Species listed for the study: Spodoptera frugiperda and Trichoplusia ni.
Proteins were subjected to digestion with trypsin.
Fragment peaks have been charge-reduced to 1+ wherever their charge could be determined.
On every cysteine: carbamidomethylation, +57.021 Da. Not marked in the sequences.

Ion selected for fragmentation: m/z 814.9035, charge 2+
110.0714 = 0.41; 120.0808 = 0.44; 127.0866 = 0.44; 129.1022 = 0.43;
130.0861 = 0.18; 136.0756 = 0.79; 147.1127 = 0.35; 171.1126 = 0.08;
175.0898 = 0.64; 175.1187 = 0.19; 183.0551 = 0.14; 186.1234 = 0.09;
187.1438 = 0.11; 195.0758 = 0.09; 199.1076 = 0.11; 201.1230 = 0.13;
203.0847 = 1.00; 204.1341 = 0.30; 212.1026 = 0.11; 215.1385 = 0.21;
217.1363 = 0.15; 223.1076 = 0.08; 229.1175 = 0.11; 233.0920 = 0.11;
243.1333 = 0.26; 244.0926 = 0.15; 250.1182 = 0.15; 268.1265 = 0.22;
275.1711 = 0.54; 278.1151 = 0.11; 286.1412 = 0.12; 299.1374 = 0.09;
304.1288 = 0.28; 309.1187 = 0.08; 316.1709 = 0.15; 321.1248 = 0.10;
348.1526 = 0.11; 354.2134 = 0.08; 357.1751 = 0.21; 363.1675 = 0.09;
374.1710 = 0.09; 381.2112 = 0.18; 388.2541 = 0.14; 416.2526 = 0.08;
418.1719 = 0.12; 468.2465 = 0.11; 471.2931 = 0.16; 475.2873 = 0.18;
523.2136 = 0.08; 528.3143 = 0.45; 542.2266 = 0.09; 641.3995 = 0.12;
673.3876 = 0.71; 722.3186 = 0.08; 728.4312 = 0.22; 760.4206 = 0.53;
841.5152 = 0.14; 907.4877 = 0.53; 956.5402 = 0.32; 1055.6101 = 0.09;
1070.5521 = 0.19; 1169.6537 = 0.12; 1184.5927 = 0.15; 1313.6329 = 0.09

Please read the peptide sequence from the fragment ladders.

The uncharged mass of the precursor at m/z 814.9035 (2+) is 1627.792 Da.

Beginning at water plus a proton (19.018), read the y ions from the C-terminus:
y1 147.1127: +128.0949 = K
y2 204.1341: +57.0214 = G
y3 275.1711: +71.0370 = A
y4 388.2541: +113.0830 = L/I
y5 475.2873: +87.0332 = S
y7 673.3876: +198.1003 = possibly P + T
y8 760.4206: +87.0330 = S
y9 907.4877: +147.0671 = F
y10 1070.5521: +163.0644 = Y
y11 1184.5927: +114.0406 = N
y12 1313.6329: +129.0402 = E
Delta (MH+ - last y): 315.17 = an open gap

b series read N-terminus first; origin at a proton (1.007):
b2 203.0847: +202.0774 = possibly A + M, or D + S, or T + T
b3 316.1709: +113.0862 = L/I
b? 722.3186: +406.1477 = an open gap

What the steps support is [gap 202.0774]LENYFS[gap 198.1003]SLAGK; they leave the rest open. L is written for L/I.

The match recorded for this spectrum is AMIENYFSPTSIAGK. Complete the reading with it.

202.0774 Da is AM, whose residues add up to 202.078.
198.1003 Da is PT, whose residues add up to 198.100.
Calculated mass 1627.792 Da; observed 1627.792 Da.

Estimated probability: 0.99
Annotation: 147.1127 is y1 +K, 204.1341 is y2 +G, 275.1711 is y3 +A, 388.2541 is y4 +I, 475.2873 is y5 +S, 673.3876 is y7 +PT, 760.4206 is y8 +S, 907.4877 is y9 +F, 1070.5521 is y10 +Y, 1184.5927 is y11 +N, 1313.6329 is y12 +E, 203.0847 is b2 +AM, 316.1709 is b3 +I, 722.3186 is b6 +ENY, 129.1022 is y1-H2O, 130.0861 is y1-NH3, 186.1234 is y2-H2O, 542.2266 is b5-NH3, 175.0898 is a2, 171.1126 is internal PT-CO, 199.1076 is internal PT, 201.1230 is internal SI, 215.1385 is internal IE-CO, 243.1333 is internal IE, 244.0926 is internal EN, 250.1182 is internal NY-CO, 268.1265 is internal SPT-H2O, 278.1151 is internal NY, 286.1412 is internal SPT, 357.1751 is internal IEN, 374.1710 is internal MIE, 120.0808 is immonium F, 136.0756 is immonium Y